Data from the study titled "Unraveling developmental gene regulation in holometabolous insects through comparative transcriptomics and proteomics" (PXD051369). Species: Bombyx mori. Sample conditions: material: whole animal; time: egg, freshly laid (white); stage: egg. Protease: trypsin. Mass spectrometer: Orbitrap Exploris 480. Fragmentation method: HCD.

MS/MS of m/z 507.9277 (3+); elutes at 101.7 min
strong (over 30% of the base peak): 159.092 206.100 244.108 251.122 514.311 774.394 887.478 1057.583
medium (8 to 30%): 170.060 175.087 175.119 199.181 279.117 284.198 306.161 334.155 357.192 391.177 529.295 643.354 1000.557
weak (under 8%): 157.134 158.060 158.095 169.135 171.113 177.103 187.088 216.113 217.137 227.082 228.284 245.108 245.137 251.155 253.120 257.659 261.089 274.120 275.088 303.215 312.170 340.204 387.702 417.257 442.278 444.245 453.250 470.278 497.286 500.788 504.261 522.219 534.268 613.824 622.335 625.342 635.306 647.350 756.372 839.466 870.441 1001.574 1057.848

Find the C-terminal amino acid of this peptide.
R (arginine).

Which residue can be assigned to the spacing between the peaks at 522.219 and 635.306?
The gap comes to 113.087. The residue that fits is leucine or isoleucine (L/I), residue mass 113.084.

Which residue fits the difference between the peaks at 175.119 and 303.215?
Gap 128.096: lysine (K), residue mass 128.095.

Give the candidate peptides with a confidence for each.
MFWGLIMEPNKR
Estimated confidence: 99%

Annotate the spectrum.
y1-NH3 (158.095) | Imm-W (159.092) | internal GL (171.113) | y1 (175.119) | internal WG-CO (216.113) | internal WG (244.108) | a2 (251.122) | y4²⁺ (257.659) | internal ME (261.089) | b2 (279.117) | internal GLI (284.198) | y2 (303.215) | internal FW-CO (306.161) | internal FW (334.155) | internal WGL (357.192) | y6²⁺ (387.702) | internal FWG (391.177) | y3 (417.257) | y7²⁺ (444.245) | internal WGLI (470.278) | y4-NH3 (497.286) | y8²⁺ (500.788) | internal FWGL (504.261) | y4 (514.311) | b4 (522.219) | y9²⁺ (529.295) | y10-NH3²⁺ (613.824) | y10²⁺ (622.335) | y5-H2O (625.342) | b5 (635.306) | y5 (643.354) | y6 (774.394) | y7 (887.478) | y8 (1000.557) | y9 (1057.583)

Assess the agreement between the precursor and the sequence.
We calculate m/z 507.9283, so the error is -1.3 ppm.

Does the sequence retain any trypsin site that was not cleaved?
Missed cleavage count: 1; located after K11.

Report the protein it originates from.
FK506-binding protein (FKBP45, Q4JI71), residues 1 to 12.

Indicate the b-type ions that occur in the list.
b2, b4 and b5.